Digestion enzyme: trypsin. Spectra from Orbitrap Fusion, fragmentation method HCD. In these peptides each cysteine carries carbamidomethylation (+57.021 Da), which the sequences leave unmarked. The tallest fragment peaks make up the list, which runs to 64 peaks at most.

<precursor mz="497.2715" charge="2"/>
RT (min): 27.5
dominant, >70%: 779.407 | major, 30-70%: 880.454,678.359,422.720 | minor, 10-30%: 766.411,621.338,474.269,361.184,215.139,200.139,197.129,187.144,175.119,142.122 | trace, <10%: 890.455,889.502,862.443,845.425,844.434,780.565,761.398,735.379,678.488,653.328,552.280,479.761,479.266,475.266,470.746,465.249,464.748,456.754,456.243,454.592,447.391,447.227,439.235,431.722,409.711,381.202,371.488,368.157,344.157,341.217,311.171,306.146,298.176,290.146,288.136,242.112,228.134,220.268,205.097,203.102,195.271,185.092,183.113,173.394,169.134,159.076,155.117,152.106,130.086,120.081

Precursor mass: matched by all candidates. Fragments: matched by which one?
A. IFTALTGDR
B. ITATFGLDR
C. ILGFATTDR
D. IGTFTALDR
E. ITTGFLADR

ITTGFLADR, listed as E. Count the b and y ions that match: 3 for A, 5 for B, 3 for C, 4 for D and 10 for E.

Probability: 99%
Peak assignments:
mz,ion
175.12,y1 +R
290.15,y2 +D
361.18,y3 +A
474.27,y4 +L
621.34,y5 +F
311.17,y5++
678.36,y6 +G
779.41,y7 +T
880.45,y8 +T
215.14,b2 +IT
344.16,y3-NH3
761.40,y7-H2O
381.20,y7-H2O++
862.44,y8-H2O
431.72,y8-H2O++
197.13,b2-H2O
298.18,b3-H2O
187.14,a2
159.08,internal TG
185.09,internal TT-H2O
203.10,internal TT
205.10,internal GF
288.14,internal TGF-H2O
306.15,internal TGF
447.23,internal FLAD
120.08,F immonium